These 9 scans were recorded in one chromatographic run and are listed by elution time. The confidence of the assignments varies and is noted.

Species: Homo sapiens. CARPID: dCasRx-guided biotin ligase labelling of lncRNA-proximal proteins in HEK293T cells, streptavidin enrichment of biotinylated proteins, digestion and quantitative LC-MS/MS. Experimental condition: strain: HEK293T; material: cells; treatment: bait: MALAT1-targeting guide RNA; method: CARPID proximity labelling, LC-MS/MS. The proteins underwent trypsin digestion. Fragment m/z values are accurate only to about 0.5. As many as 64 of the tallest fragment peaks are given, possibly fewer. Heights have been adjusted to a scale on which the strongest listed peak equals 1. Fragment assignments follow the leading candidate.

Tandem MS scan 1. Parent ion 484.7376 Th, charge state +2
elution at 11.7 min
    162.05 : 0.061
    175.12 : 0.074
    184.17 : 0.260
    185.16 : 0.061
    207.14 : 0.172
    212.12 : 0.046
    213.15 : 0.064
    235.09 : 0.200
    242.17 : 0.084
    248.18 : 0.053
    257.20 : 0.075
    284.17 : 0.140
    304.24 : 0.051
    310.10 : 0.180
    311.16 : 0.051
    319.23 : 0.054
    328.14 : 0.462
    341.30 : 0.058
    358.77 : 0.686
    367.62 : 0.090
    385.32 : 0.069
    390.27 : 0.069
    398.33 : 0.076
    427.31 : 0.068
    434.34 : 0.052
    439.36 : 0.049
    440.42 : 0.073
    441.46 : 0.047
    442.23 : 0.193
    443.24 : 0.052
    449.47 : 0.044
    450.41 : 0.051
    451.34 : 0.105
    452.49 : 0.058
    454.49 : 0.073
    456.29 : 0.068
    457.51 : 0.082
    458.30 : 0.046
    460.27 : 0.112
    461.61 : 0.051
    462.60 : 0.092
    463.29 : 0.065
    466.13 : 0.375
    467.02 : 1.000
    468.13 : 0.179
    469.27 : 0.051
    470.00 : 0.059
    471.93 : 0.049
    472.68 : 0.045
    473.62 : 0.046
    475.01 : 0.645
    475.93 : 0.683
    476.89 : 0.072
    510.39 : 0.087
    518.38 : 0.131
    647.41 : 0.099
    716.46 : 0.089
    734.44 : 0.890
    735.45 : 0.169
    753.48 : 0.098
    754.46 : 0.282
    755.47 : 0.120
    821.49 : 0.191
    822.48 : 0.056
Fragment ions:
a2 207.14
b2 235.09
y2 248.18
b3-H2O 304.24
y3 319.23
y7-H2O++ 358.77
y4 390.27
b4 451.34
precursor-H2O++ 475.93
y5 518.38
y6 647.41
y7-H2O 716.46
y7 734.44
y7 isotope 735.45
y8 821.49
b8 822.48
Match: FSSQ(deam)QAATK
ID confidence: confident, 98%
Precursor error: -0.4 ppm | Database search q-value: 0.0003

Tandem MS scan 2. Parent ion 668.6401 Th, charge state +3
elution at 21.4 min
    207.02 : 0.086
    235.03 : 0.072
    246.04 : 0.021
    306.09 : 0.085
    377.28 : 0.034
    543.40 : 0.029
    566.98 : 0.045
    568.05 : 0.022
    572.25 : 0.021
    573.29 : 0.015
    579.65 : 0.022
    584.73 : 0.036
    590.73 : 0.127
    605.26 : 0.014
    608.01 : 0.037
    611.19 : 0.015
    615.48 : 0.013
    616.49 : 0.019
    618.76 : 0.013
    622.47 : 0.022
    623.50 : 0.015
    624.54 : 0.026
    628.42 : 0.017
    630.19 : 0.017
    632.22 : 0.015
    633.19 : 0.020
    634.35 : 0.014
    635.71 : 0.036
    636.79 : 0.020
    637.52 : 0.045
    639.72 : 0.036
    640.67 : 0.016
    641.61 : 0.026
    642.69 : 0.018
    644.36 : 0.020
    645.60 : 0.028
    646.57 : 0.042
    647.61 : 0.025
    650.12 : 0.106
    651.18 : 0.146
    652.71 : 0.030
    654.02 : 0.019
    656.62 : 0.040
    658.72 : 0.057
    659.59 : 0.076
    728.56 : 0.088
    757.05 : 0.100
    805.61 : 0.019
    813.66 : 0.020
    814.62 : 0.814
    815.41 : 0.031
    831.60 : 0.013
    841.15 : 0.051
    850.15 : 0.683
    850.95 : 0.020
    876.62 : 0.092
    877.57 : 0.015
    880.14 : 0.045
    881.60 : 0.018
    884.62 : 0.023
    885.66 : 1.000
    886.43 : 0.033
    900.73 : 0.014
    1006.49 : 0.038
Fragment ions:
a2 207.02
b2 235.03
y2 246.04
b3 306.09
b4 377.28
y11++ 572.25
y18+++ 590.73
y12++ 608.01
y14++ 728.56
y15++ 757.05
y16++ 814.62
y17++ 850.15
y18-H2O++ 876.62
b18++ 880.14
y18++ 885.66
y10 1006.49
Match: SFAAN(deam)GIQAHPESSTGSDAR
ID confidence: fairly confident, 90%
Could also be: SFAANGIQ(deam)AHPESSTGSDAR (doubtful, 5%)
Precursor error: +0.2 ppm

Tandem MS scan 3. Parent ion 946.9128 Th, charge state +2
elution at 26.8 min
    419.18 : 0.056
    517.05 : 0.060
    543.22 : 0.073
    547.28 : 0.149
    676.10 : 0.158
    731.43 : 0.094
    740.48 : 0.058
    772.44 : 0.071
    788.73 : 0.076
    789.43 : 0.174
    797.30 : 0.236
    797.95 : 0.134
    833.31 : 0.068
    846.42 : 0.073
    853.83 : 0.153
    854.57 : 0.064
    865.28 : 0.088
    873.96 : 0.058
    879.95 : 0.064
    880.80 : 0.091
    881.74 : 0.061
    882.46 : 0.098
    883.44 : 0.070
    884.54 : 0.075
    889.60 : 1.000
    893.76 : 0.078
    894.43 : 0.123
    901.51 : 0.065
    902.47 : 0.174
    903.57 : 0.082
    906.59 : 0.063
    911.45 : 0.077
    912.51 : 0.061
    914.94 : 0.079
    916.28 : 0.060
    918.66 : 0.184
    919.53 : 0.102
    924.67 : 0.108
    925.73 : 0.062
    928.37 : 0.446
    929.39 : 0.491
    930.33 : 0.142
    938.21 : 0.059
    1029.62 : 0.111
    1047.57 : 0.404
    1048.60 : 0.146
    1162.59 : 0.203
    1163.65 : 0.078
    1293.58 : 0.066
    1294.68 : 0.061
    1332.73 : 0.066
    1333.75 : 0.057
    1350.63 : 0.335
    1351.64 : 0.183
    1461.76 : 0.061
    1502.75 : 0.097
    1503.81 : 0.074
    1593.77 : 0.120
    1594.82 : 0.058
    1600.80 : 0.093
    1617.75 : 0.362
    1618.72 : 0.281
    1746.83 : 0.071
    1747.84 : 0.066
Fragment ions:
b5 543.22
y4 547.28
y11++ 676.10
b7 731.43
y12++ 740.48
y6-NH3 772.44
y6 789.43
y13++ 797.30
b8 846.42
y14++ 853.83
b15++ 873.96
y15++ 889.60
y7-NH3 901.51
y7 918.66
y7 isotope 919.53
precursor-H2O++ 938.21
y8-H2O 1029.62
y8 1047.57
y8 isotope 1048.60
y9 1162.59
y9 isotope 1163.65
y10 1293.58
y10 isotope 1294.68
y11-H2O 1332.73
y11-H2O isotope 1333.75
y11 1350.63
y11 isotope 1351.64
y12-H2O 1461.76
b13 1502.75
b13 isotope 1503.81
y13 1593.77
y13 isotope 1594.82
b14-NH3 1600.80
b14 1617.75
b14 isotope 1618.72
b15 1746.83
b15 isotope 1747.84
Match: DAINQ(deam)GMDEELERDEK
ID confidence: fairly confident, 90%
Could also be: DAIN(deam)QGMDEELERDEK (doubtful, 10%)
Precursor error: +0.3 ppm | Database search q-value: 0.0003

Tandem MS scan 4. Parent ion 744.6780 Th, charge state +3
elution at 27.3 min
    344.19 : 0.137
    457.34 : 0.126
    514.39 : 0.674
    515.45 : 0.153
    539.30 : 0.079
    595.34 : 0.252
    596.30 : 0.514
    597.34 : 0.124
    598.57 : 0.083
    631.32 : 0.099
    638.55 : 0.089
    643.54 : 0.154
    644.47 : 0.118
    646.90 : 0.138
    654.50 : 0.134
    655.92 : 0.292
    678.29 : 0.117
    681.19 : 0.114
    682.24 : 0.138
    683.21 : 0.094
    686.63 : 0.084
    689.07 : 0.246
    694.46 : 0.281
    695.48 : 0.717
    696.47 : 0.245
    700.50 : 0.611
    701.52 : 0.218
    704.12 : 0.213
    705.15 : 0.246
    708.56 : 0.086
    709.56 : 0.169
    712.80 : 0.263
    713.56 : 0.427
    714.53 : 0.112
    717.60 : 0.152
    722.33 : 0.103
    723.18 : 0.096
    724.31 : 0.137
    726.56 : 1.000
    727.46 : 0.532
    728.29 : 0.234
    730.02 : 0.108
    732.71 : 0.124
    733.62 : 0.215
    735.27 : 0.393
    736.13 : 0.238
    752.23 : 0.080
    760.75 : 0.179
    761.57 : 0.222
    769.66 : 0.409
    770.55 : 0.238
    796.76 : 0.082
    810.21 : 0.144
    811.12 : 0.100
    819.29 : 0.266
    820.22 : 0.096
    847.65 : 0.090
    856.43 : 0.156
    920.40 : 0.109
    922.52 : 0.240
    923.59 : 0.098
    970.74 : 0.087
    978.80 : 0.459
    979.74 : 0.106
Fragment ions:
y4 539.30
y5 596.30
y5 isotope 597.34
b11++ 655.92
y12++ 689.07
y6 695.48
y6 isotope 696.47
b12++ 712.80
b13++ 769.66
b15++ 847.65
b7 856.43
y8 922.52
y8 isotope 923.59
y17++ 978.80
Match: YLTEHPDPNNENIVGYN(deam)NK
ID confidence: tentative, 40%
Could also be: YLTEHPDPNNENIVGYNN(deam)K (doubtful, 35%)

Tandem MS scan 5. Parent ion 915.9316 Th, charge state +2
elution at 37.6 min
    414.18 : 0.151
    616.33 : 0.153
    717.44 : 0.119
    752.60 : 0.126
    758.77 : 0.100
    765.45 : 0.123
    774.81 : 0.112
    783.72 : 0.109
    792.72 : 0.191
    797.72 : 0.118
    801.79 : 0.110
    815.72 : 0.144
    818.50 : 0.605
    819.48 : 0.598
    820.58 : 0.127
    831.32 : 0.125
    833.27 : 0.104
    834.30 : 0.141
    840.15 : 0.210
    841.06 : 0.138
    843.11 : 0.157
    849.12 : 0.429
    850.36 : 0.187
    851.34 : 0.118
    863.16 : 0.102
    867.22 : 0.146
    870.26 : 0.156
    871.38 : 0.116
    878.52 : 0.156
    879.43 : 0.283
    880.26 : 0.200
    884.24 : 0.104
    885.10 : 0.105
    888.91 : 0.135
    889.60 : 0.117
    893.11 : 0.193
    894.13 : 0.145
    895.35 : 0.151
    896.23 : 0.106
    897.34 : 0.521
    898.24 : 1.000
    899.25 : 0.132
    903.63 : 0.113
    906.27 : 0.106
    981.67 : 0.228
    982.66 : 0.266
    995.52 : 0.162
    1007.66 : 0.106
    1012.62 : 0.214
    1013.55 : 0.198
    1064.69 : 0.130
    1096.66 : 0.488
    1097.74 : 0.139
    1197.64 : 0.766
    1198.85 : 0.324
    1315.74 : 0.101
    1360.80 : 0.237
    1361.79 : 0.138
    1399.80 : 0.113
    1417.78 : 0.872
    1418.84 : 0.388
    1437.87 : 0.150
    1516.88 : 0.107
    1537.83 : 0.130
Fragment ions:
b5 414.18
b7-H2O 616.33
b8-H2O 717.44
y7 818.50
y8 981.67
b10-H2O 995.52
y9 1096.66
y9 isotope 1097.74
y10 1197.64
y11 1360.80
y11 isotope 1361.79
y12-H2O 1399.80
y12 1417.78
y12 isotope 1418.84
y13 1516.88
b15 1537.83
Match: GAN(deam)AVGYTN(deam)YPDNVVFK
ID confidence: tentative, 50%
Could also be: GAN(deam)AVGYTNYPDN(deam)VVFK (doubtful, 35%)

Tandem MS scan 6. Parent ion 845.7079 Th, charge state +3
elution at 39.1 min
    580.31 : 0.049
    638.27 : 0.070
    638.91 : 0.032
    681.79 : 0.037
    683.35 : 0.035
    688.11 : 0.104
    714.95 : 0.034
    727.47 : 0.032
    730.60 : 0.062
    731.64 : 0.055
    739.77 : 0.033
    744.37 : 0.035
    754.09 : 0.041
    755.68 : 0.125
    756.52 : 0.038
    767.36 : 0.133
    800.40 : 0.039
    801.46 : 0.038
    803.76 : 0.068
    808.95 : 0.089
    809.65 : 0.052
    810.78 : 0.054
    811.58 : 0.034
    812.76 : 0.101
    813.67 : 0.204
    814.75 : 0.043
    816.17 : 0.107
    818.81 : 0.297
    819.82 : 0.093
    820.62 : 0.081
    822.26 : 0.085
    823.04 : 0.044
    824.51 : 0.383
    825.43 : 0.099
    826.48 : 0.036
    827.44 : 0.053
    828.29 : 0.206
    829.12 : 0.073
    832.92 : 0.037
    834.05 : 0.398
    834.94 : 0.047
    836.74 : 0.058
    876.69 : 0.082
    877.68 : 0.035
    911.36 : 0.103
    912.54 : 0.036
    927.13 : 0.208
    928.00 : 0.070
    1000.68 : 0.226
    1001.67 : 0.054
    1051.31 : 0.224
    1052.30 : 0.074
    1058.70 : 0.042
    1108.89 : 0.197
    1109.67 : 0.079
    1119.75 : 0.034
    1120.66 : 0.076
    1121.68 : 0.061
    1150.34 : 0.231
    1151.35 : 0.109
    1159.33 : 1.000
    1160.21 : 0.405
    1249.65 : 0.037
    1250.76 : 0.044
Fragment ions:
y6 580.31
b6 683.35
y7 727.47
y14++ 755.68
b14++ 812.76
y22+++ 822.26
y8 824.51
y8 isotope 825.43
y16++ 876.69
y9 911.36
y9 isotope 912.54
y17++ 927.13
y18++ 1000.68
y19++ 1051.31
b20++ or y20++ 1108.89
y21++ 1159.33
Match: AM(ox)TDTFTLQAHDQ(deam)FSPFSSSSGR
ID confidence: tentative, 60%
Could also be: AM(ox)TDTFTLQ(deam)AHDQFSPFSSSSGR (doubtful, 35%)

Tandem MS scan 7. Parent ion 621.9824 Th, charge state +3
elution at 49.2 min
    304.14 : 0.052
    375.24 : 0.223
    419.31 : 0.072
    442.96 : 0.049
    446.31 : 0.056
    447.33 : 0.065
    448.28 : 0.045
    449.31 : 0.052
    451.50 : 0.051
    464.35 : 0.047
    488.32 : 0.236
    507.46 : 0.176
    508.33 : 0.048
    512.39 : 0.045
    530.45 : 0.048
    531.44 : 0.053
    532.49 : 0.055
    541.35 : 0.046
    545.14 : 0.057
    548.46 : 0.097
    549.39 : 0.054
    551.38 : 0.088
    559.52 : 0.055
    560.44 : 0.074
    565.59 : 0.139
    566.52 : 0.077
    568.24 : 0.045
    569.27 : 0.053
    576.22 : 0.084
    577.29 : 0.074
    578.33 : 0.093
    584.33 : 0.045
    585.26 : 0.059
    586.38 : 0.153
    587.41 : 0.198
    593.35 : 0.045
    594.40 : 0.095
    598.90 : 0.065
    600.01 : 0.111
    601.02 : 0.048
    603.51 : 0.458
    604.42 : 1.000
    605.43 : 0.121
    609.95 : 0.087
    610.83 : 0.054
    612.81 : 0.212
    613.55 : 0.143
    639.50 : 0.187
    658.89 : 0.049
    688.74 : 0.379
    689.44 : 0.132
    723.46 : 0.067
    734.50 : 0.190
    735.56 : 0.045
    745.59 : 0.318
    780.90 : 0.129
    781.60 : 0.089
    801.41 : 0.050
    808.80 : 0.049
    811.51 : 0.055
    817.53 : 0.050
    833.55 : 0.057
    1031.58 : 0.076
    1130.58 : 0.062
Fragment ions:
y2 304.14
y3 375.24
y4 488.32
b9-H2O++ 507.46
y9++ 532.49
b5-H2O 541.35
y5 587.41
b11++ 639.50
b12++ 688.74
y6 734.50
y6 isotope 735.56
b13++ 745.59
b14++ 780.90
b7 801.41
y14++ 817.53
y7 833.55
b9 1031.58
b10 1130.58
Match: TEAEQQ(deam)ITEVFVLAER
ID confidence: leaning, 65%
Could also be: TEAEQ(deam)QITEVFVLAER (doubtful, 25%)

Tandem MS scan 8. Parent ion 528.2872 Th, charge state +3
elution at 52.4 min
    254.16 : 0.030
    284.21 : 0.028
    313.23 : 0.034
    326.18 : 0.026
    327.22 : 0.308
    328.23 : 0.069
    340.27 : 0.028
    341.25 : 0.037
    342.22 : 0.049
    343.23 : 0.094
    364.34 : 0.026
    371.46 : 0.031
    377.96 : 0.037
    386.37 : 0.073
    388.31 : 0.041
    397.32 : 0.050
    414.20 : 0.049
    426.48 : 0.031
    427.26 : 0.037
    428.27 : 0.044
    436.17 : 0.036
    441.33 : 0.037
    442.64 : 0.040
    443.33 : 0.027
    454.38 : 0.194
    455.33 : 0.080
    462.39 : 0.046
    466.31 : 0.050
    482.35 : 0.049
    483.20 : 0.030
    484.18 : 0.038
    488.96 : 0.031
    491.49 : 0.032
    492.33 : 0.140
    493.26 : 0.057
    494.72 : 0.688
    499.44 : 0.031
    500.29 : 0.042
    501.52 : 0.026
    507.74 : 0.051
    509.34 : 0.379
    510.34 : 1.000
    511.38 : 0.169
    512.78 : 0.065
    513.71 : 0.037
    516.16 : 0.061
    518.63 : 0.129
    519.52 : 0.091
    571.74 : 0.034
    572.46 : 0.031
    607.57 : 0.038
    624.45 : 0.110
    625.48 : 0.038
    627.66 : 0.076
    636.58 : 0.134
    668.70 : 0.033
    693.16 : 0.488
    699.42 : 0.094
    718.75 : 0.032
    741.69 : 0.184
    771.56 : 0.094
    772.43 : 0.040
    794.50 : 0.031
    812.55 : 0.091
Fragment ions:
y3 397.32
b4 441.33
y4-H2O 492.33
y4-H2O isotope 493.26
y12+++ 494.72
y4 510.34
y4 isotope 511.38
y5 624.45
y5 isotope 625.48
y10++ 636.58
y11++ 693.16
b6 699.42
y12++ 741.69
y6 771.56
y6 isotope 772.43
b7 812.55
Match: TPLEQ(deam)EIFNLLHK
ID confidence: tentative, 50%
Could also be: TPLEQEIFN(deam)LLHK (tentative, 40%)

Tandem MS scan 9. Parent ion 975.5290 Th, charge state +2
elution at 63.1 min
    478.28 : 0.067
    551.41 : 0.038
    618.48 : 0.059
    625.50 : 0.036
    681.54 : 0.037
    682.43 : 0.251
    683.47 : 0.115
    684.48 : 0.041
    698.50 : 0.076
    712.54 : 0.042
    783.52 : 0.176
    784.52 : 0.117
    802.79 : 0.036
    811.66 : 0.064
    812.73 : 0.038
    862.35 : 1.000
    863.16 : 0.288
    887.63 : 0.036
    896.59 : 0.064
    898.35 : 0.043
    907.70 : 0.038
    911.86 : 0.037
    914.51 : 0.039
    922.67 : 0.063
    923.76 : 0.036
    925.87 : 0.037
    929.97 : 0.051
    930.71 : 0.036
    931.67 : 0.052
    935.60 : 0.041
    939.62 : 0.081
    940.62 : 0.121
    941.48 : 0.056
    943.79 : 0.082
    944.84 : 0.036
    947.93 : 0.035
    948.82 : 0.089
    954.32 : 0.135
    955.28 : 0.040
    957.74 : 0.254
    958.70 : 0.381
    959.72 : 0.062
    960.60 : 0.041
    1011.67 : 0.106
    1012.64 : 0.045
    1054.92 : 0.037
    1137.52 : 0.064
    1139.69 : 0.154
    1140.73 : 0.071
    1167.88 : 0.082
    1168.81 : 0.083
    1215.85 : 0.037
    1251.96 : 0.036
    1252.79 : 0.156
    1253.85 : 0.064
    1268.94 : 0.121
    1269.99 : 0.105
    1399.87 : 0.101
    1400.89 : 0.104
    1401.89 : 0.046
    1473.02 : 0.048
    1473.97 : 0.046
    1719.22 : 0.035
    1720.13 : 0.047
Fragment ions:
y4 478.28
b5 551.41
y5 625.50
b6-NH3 681.54
y6 682.43
y6 isotope 683.47
b6 698.50
y7 783.52
b7 811.66
b7 isotope 812.73
y15++ 862.35
y8 896.59
b8-NH3 922.67
b8-NH3 isotope 923.76
b8 939.62
y9 1011.67
y9 isotope 1012.64
y10 1139.69
y10 isotope 1140.73
b10 1167.88
b11-NH3 1251.96
y11 1252.79
y11 isotope 1253.85
b11 1268.94
b11 isotope 1269.99
y12 1399.87
y12 isotope 1400.89
b13 1473.02
b13 isotope 1473.97
Match: NIPLLFLQN(deam)ITGFM(ox)VGR
ID confidence: leaning, 70%
Could also be: NIPLLFLQ(deam)NITGFM(ox)VGR (doubtful, 25%)